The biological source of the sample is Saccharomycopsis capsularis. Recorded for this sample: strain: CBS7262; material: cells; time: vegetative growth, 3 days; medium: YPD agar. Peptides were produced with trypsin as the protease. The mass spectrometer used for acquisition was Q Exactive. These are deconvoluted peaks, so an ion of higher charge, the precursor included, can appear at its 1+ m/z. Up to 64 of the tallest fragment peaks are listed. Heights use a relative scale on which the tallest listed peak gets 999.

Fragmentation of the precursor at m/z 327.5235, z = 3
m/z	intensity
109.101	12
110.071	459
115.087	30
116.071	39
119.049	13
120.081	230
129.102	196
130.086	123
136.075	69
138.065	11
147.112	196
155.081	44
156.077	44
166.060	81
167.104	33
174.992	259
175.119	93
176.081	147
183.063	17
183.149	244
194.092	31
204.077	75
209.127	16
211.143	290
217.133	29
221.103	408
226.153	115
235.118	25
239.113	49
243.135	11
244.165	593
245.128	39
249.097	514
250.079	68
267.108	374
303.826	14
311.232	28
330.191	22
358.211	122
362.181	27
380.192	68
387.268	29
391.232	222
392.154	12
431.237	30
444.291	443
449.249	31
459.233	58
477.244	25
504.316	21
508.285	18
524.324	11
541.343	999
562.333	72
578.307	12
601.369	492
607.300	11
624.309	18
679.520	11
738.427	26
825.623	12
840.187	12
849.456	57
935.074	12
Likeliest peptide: IEHPLFPK
Match probability: 99%
Other candidates: -
PTMs: none
Elemental formula: C48H73N11O11
Calculated monoisotopic mass: 979.5491 Da
Bonds covered: 6 of 7
Protein: DNA-directed RNA polymerase II core subunit (DASC09_025870, A0AAV5QKE4)
Residues: 63-70
Measured neutral mass: 979.549 Da
Order not shown by the fragments: I1-E2
Assigned peaks: 110.07 -> imm H | 120.08 -> imm F | 129.10 -> y1-H2O | 130.09 -> y1-NH3 | 147.11 -> y1 | 226.15 -> y2-H2O | 243.14 -> b2 | 244.17 -> y2 | 358.21 -> int PLF | 362.18 -> b3-H2O | 380.19 -> b3 | 391.23 -> y3 | 449.25 -> a4 | 459.23 -> b4-H2O | 477.24 -> b4 | 504.32 -> y4 | 601.37 -> y5 | 738.43 -> y6 | 849.46 -> y7-H2O